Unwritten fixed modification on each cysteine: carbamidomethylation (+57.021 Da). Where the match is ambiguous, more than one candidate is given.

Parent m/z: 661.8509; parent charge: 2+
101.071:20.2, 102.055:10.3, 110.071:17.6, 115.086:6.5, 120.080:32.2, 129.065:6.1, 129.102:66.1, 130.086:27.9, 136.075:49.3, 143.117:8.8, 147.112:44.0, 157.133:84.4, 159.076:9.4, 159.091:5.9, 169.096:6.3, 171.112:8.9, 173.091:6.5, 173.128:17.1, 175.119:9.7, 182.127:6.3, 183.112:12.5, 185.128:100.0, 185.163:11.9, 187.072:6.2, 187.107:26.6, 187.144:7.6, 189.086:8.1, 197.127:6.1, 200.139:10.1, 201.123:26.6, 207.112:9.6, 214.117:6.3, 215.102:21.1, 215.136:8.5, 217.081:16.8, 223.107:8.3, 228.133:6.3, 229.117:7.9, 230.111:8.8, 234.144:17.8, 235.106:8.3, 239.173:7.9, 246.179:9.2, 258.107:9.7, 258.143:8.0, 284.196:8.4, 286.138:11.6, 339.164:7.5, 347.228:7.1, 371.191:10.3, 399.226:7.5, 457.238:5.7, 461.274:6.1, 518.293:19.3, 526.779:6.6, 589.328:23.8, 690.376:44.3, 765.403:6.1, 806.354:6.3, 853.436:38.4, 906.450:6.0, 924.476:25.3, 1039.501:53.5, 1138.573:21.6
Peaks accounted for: 185.13 b(2), 157.13 a(2), 129.10 y(1)-H2O, 1039.50 y(10), 136.08 Y immonium, 690.38 y(7), 147.11 y(1), 853.44 y(8), 130.09 y(1)-NH3, 201.12 internal-IS, 187.11 internal-VD-CO, 924.48 y(9), 589.33 y(6), 1138.57 y(11), 215.10 internal-VD, 101.07 internal-AG-CO, 518.29 y(5), 234.14 y(2), 173.13 internal-IS-CO, 183.11 internal-IS-H2O, 286.14 internal-VDA, 200.14 internal-NI-CO, 207.11 internal-AY-CO, 159.08 internal-DA-CO, 230.11 internal-TAG, 284.20 b(3), 235.11 internal-AY, 399.23 b(4), 347.23 y(3), 173.09 internal-TA, 228.13 internal-NI, 187.07 internal-DA, 129.07 internal-AG, 461.27 y(4)
Likeliest peptide: ALVDAYTAGNISK (confidence 99%)
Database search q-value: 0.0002
Observed mass: 1321.687 Da

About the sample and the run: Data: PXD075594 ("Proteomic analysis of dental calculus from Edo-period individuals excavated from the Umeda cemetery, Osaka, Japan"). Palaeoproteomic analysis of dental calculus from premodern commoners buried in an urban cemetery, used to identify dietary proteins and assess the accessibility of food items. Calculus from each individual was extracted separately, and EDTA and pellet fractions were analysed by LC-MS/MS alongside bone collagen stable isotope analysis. Sample conditions: organism: Homo sapiens; material: dental calculus (archaeological). The proteins underwent trypsin digestion. Data were collected with HCD fragmentation on Q Exactive Plus.